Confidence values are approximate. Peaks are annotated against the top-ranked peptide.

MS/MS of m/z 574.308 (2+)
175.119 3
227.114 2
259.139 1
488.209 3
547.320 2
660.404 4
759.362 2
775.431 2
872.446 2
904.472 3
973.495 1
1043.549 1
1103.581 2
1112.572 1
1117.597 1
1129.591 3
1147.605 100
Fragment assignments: [(1147.61, "p"), (660.40, "y6"), (904.47, "y8"), (175.12, "y1"), (488.21, "b4"), (759.36, "b7"), (872.45, "b8"), (227.11, "b2-NH3"), (547.32, "y5"), (775.43, "y7"), (973.50, "b9"), (259.14, "y2-NH3"), (1043.55, "y9-NH3")]
ID: SREDLSALTR
Reliability: 0.99
Calculated monoisotopic mass: 1146.5993 Da
Cleavages seen: 7 of 9
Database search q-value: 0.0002

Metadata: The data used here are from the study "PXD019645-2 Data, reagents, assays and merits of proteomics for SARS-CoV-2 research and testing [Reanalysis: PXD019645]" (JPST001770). Digestion of the proteins employed trypsin. Which instrument? Orbitrap Fusion Lumos.